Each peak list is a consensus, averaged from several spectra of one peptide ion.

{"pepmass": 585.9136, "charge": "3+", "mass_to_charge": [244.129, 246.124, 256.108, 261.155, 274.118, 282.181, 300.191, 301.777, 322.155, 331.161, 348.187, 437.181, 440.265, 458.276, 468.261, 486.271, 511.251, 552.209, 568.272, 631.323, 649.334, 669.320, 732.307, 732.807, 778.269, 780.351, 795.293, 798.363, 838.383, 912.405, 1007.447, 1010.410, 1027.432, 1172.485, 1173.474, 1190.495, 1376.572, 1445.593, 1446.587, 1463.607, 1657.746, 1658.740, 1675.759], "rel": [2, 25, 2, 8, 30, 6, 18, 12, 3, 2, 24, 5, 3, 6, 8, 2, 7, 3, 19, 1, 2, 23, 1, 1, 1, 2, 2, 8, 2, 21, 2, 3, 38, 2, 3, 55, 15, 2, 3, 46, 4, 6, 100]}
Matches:
1) LVS[+79.9663]WYDNETGYSNK (prob. 98%)
Modified residues: phosphorylation on S3; Chemical formula: C75H107N18O29P; Calculated monoisotopic mass: 1754.7189 Da; Protein match: Glyceraldehyde-3-phosphate dehydrogenase A (gapA, P0A9B2); Species: Escherichia coli
Peak assignments: 1190.495 [y10], 1027.432 [y9], 348.187 [y3], 669.320 [y6], 912.405 [y8], 568.272 [y5], 1376.572 [y11], 798.363 [y7], 468.261 [b4-98], 261.155 [y2], 511.251 [y4], 282.181 [b3-98], 1173.474 [y10-17], 1446.587 [y12-98 13C], 1010.410 [y9-17], 1445.593 [y12-98], 1172.485 [y10-18], 780.351 [y7-18], 244.129 [y2-17], 331.161 [y3-17], 631.323 [b5-98]

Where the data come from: The sample was sourced from Escherichia coli. Fragmentation by HCD.